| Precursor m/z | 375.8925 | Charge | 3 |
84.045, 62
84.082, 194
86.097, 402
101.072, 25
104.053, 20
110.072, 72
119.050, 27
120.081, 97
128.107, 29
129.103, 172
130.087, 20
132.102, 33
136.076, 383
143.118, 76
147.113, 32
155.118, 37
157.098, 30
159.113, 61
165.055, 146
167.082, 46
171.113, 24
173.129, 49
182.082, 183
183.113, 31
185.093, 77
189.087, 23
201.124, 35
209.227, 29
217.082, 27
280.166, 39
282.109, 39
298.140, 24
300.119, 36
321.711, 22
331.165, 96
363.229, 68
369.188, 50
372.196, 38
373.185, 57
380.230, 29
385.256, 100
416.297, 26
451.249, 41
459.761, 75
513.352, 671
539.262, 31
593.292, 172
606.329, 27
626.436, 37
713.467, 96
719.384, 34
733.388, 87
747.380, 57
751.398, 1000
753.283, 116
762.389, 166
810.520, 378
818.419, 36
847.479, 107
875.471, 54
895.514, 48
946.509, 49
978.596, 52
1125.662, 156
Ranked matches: {"VTDPSIPIRK": "99%"}
Modifications: none
Elemental formula: C50H88N14O15
Monoisotopic mass: 1124.6554 Da
Cleavages seen: 7 of 9
Source protein: ETS-related transcription factor Elf-4 (ELF4, Q99607)
Position in protein: 190-199
Species: Homo sapiens
Residues the ladder does not order: V1-T2, I8-R9
Annotated peaks:
ion	m/z
y4	513.352
Imm-L/I	86.097
y7	810.520
Imm-K-NH3	84.082
y1-H2O	129.103
p	1125.662
y6	713.467
a2	173.129
internal DPS-H2O	282.109
y5	626.436
internal DPS	300.119
b2	201.124
y1	147.113
b2-H2O	183.113
y3	416.297
b3-H2O	298.140
y1-NH3	130.087

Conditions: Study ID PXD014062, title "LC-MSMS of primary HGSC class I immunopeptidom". Origin (species): Homo sapiens. Sample details: material: ovarian tumor tissue; clinical group: high-grade serous ovarian carcinoma; extract: MHC class I immunoprecipitated peptides (W6/32). Peptides analyzed as is, no protease digest. The instrument used was Q Exactive HF.